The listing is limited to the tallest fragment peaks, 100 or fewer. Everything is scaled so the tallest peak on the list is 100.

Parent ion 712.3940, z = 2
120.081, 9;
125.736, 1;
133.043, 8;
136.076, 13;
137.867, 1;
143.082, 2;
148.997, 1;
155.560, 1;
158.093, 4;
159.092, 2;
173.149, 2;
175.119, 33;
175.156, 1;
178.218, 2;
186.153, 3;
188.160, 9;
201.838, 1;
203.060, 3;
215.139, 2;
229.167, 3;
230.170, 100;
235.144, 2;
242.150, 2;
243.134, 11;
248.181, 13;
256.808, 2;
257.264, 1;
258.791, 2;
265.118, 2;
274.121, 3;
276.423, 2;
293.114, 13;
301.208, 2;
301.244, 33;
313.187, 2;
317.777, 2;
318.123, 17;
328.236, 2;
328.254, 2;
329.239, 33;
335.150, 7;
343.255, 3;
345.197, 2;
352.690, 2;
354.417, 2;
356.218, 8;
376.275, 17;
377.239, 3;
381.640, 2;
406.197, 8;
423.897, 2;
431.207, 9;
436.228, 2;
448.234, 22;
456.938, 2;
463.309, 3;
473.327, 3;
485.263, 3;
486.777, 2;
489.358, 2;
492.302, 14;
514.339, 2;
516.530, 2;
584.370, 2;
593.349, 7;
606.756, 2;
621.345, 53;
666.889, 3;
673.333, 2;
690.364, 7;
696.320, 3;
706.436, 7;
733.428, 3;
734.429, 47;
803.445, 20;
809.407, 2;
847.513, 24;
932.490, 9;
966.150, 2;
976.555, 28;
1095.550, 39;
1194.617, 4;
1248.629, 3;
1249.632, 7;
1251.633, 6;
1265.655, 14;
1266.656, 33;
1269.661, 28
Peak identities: 175.119 y1+; 335.150 y2+; 448.234 y3+; 690.364 y5+; 803.445 y6+; 932.490 y7+; 1095.550 y8+; 329.239 b1+; 492.302 b2+; 621.345 b3+; 734.429 b4+; 847.513 b5+; 976.555 b6+; 158.093 y1-NH3+; 318.123 y2-NH3+; 431.207 y3-NH3+; 673.333 y5-NH3+; 301.244 a1+; 593.349 a3+; 706.436 a4+; 215.139 EI-CO internal; 243.134 EI internal; 265.118 YE-CO internal; 274.121 LC(cam) internal; 293.114 YE internal; 356.218 EIL internal; 406.197 YEI internal; 485.263 EILE internal; 133.043 imm C(cam); 136.076 imm Y; 230.170 whole tag
Sequence: (tmt)-VYEILELC(cam)R
Probability: 99%
Formula: C61[13C]4H107N14[15N]O18S
Precursor error: -0.7 ppm
Cleavages seen: 8 of 8
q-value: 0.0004
From protein: Ubiquitin-protein ligase E3A (UBE3A, Q05086)
Species: Homo sapiens
Observed mass: 1422.773 Da
Order taken from the database: none

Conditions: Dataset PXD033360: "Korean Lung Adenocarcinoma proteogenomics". The sample was obtained from Homo sapiens. Conditions of this sample: material: lung tissue; clinical group: never-smoker lung adenocarcinoma without EGFR or ALK alteration; extract: tryptic peptides, high-pH reversed-phase fraction, global proteome; fraction: 5. The sample was digested using trypsin. Tandem mass spectra were obtained on Q Exactive by means of HCD fragmentation.